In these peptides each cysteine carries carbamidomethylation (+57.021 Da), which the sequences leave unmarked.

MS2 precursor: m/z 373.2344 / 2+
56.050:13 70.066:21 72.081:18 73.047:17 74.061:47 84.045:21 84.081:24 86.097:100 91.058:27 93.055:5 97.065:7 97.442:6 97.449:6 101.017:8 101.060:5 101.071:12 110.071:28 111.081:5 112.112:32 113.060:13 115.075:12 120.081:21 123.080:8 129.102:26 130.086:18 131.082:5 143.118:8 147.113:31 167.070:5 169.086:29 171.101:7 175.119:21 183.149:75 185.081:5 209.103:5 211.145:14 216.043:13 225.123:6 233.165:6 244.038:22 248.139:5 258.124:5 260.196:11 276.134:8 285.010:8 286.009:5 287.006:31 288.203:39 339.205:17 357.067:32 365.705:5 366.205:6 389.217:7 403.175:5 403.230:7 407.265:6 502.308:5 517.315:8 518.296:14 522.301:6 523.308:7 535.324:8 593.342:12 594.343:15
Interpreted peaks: 147.113 y1+, 260.196 y2+, 407.265 y3+, 339.205 b4+, 129.102 y1-H2O+, 130.086 y1-NH3+, 70.066 imm(P), 84.081 imm(K-NH3), 86.097 imm(L/I), 120.081 imm(F)
Peptide: LAGPFLK - speculative; (+26.02)-GLAAFLK - speculative
Measured neutral mass: 744.454 Da

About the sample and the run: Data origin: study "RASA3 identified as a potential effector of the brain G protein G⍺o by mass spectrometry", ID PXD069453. The sample was prepared from Mus musculus. Peptides were generated by digestion with trypsin. The peptide ions were fragmented by HCD; the mass spectrometer was Q Exactive Plus.